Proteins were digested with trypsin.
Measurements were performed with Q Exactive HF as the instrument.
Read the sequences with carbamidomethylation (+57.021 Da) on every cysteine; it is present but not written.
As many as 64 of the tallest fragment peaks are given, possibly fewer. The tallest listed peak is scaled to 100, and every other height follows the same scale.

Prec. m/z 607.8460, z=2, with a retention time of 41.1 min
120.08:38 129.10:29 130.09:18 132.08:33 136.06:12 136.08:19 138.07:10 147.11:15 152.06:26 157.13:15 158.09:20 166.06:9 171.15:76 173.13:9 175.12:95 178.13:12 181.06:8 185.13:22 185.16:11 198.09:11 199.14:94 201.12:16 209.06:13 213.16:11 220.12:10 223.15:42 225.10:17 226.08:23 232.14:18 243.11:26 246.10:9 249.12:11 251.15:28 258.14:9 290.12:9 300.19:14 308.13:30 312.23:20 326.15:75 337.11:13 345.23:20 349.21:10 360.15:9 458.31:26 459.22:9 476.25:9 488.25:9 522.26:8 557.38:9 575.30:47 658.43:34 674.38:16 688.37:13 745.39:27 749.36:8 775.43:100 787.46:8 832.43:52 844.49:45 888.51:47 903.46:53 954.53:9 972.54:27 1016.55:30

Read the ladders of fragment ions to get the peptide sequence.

Taking the precursor at m/z 607.8460 with its charge of 2+, we get a neutral mass of 1213.677 Da.

y ions read from the C-terminal end; the starting point is water plus a proton (19.018):
y1 175.12: +156.10 = R
y? 488.25: +313.13 = a stretch that the mass alone does not identify
y? 575.30: +87.05 = S
y? 688.37: +113.07 = L/I
y? 745.39: +57.02 = G
y? 832.43: +87.04 = S
y? 903.46: +71.03 = A
y? 1016.55: +113.09 = L/I
Taking the last y ion from MH+ leaves 198.13 = a gap consistent with V + V

b series from the N-terminal end, starting value H+ (1.007):
b2 199.14: +198.13 = a gap consistent with V + V
b3 312.23: +113.09 = L/I

Reading, N- to C-terminus: {198.13}LASGLS{313.13}R (unresolved stretches are given as masses). L stands for leucine or isoleucine, which have the same mass.

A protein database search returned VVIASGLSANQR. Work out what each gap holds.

The gap of 198.13 is VV, calculated 198.137.
The gap of 313.13 is ANQ, calculated 313.139.
Whole peptide: calculated 1213.678 Da, measured 1213.677.

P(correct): 99%
Peak labels:
mz,ion
175.12,y1
199.14,b2
171.15,a2
903.46,y9
832.43,y8
575.30,y5
1016.55,y10
745.39,y7
158.09,y1-NH3
312.23,b3
688.37,y6
258.14,internal SGL
488.25,y4